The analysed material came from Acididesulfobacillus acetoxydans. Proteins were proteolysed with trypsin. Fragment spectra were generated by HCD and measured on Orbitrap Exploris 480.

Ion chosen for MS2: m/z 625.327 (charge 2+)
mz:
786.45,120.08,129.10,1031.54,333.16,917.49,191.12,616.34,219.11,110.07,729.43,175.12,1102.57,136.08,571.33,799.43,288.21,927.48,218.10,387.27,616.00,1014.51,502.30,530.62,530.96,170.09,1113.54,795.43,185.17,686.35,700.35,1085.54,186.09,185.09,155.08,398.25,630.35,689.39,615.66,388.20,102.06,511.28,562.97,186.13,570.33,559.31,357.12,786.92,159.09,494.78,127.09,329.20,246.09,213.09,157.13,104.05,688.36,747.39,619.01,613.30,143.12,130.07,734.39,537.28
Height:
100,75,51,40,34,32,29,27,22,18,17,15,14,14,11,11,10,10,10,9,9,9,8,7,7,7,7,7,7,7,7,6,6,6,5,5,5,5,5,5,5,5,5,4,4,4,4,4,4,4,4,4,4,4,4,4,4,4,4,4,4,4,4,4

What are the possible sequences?
FANMGLNDVLR
Certainty: very strong, 99%

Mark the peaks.
175.12 → y1
288.21 → y2
387.27 → y3
502.30 → y4
616.34 → y5
729.43 → y6
786.45 → y7
917.49 → y8
1031.54 → y9
1102.57 → y10
219.11 → b2
333.16 → b3
1014.51 → y9-NH3
1085.54 → y10-NH3
191.12 → a2
186.09 → int AN
218.10 → int NM-CO
246.09 → int NM
104.05 → immonium M
120.08 → immonium F

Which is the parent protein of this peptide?
RNA polymerase sigma factor 54 interaction domain protein (DEACI_0791, A0A8S0X6T4), residues 409 to 419.

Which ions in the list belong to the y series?
y1, y2, y3, y4, y5, y6, y7, y8, y9 and y10.

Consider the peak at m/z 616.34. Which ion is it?
Peak m/z 616.34 -> y5: the last 5 residues (NDVLR), charge 1+.

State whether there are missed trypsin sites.
No, none.